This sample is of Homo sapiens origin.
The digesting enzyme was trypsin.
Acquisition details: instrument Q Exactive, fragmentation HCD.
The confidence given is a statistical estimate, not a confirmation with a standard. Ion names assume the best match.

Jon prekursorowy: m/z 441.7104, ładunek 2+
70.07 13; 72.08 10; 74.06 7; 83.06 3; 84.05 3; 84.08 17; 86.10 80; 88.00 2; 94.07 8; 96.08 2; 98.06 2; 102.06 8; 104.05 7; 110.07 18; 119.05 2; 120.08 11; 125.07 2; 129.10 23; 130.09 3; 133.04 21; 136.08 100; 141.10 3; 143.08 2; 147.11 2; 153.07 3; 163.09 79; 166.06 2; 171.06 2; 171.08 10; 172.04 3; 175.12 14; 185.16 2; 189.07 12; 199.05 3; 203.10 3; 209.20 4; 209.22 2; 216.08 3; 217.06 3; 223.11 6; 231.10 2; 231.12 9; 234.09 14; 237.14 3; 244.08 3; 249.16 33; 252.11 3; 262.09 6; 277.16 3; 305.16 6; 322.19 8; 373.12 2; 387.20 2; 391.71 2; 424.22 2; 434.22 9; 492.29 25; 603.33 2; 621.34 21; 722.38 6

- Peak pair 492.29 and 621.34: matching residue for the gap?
  Observed 129.05, residue mass 129.04, matched to glutamate (E).

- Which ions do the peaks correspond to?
  y1 +R: 175.12
y2 +F: 322.19
y4 +GL: 492.29
y5 +E: 621.34
y6 +T: 722.38
b2 +C(cam)T: 262.09
y2-NH3: 305.16
y5-H2O: 603.33
b2-H2O: 244.08
b3-H2O: 373.12
a1: 133.04
a2: 234.09
immonium T: 74.06
immonium E-H2O: 84.05
immonium L/I: 86.10
immonium E: 102.06
immonium F: 120.08

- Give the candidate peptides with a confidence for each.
  C(cam)TEGLFR
Match probability: 0.99
Next best: none close